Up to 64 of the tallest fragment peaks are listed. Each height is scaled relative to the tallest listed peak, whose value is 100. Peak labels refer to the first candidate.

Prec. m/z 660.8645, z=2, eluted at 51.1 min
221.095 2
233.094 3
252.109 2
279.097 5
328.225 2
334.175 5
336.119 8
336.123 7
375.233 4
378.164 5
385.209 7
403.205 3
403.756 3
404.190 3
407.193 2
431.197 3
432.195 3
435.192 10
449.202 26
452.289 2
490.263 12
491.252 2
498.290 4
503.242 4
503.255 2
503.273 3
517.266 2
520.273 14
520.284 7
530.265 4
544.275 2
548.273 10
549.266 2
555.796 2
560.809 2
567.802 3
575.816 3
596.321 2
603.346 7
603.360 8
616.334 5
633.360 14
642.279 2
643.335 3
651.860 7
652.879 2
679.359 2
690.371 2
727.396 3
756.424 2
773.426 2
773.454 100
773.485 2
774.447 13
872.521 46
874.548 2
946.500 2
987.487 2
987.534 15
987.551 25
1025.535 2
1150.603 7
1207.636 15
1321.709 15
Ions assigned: 375.233 y3+ +LSR; 490.263 y4+ +D; 603.346 y5+ +L; 773.454 y7+ +LG; 872.521 y8+ +V; 987.551 y9+ +D; 1150.603 y10+ +Y; 575.816 y10++; 1207.636 y11+ +G; 334.175 b3+ +LGY; 449.202 b4+ +D; 548.273 b5+ +V; 946.500 b9+; 756.424 y7-NH3+; 431.197 b4-H2O+; 530.265 b5-H2O+; 651.860 precursor-H2O++; 279.097 int YD; 336.119 int GYD; 385.209 int DVLG; 435.192 int GYDV; 491.252 int YDVL
Proposed peptides:
- LGYDVLGLDLSR (high, 99%)
Modifications: none
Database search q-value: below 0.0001

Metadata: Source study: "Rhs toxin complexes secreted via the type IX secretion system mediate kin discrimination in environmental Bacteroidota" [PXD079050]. The sample was sourced from Chryseobacterium nematophagum. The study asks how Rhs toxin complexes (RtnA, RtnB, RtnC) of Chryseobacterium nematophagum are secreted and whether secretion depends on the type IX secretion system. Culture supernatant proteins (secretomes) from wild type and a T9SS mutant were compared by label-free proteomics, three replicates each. The peptides come from proteins digested with trypsin. Recorded on timsTOF HT.